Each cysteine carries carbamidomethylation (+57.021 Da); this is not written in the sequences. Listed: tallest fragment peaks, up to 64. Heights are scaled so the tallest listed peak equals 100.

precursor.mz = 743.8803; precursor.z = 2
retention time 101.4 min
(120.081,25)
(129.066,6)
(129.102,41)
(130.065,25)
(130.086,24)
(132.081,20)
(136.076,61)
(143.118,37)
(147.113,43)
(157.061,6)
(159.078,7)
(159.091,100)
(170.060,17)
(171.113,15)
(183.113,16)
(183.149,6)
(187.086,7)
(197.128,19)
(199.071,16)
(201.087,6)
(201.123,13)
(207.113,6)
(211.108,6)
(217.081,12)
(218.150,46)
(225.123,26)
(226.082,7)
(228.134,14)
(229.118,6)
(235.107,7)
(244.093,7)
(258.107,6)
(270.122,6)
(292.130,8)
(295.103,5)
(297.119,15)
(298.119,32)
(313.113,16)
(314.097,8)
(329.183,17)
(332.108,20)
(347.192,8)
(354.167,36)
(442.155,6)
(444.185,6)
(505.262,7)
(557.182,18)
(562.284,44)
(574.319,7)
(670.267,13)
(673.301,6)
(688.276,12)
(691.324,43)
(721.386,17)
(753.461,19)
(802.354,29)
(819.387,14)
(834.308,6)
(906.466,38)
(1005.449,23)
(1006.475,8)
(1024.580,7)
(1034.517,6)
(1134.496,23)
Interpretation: (-17.03)-QIEVQGQFNEALK [highly likely]
Elemental formula: C66H103N17O22
Calculated monoisotopic mass: 1485.7464 Da
Error: -0.2 ppm
Bonds covered: 7 of 12
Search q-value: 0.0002
Neutral mass: 1485.746 Da
Stretches of unproven order: Q1-I2, G6-Q7, N9-L12
Assigned peaks: 120.081 immonium F | 129.102 y1-18 | 130.086 y1-17 | 147.113 y1 | 197.128 a2 | 207.113 b2-18 | 225.123 b2 | 354.167 b3 | 574.319 y5 | 721.386 y6 | 906.466 y8 | 1034.517 y9
Probably co-isolated: ENSEDIYAGIEWQEGSAEAK (3+), giving 218.150 y2 | 244.093 b2 | 347.192 y3 | 505.262 y5 | 562.284 y6 | 688.276 b6 | 691.324 y7 | 819.387 y8

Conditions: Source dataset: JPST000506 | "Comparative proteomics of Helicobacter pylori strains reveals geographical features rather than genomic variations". Conditions of this sample: organism: Helicobacter pylori. Digest: trypsin.